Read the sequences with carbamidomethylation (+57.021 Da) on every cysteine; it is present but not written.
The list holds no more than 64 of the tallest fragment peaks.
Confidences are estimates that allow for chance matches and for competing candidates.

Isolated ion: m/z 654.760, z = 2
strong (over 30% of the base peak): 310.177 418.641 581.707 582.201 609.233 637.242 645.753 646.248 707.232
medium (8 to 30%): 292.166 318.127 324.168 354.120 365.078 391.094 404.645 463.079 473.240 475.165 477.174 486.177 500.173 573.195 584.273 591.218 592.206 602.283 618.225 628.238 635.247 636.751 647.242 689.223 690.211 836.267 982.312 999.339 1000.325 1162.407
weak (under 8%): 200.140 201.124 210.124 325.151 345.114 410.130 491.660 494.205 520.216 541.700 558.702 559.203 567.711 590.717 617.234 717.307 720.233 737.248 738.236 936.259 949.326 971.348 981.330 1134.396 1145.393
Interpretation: QVNPDDEYYK, carrying a calcium ion in place of two protons (+37.947 Da) at an undetermined site
Confidence: 90%
Source protein: Arylphorin (LOC113516268, Q24995); Protein positions: 50-59; Organism: Galleria mellonella; Neutral mass: 1307.505 Da
Peaks accounted for:
  707.232 b6
  646.248 precursor-NH3++
  645.753 precursor-H2O++
  310.177 y2
  999.339 b8
  592.206 b5
  689.223 b6-H2O
  836.267 b7
  602.283 y4
  584.273 y4-H2O
  690.211 b6-NH3
  473.240 y3
  1162.407 b9
  365.078 int NPD(ca)
  982.312 b8-NH3
  324.168 b3-H2O
  292.166 y2-H2O
  475.165 y7-H2O++
  981.330 b8-H2O
  210.124 b2-H2O
  971.348 a8
  200.140 a2
  949.326 y7-H2O
  717.307 y5
  325.151 b3-NH3

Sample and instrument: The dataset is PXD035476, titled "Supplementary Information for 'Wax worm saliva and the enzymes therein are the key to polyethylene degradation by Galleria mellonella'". The material is from Galleria mellonella. The sample: material: saliva; time: larva; medium: beeswax. Protease: trypsin. Note that the instrument was Q Exactive HF.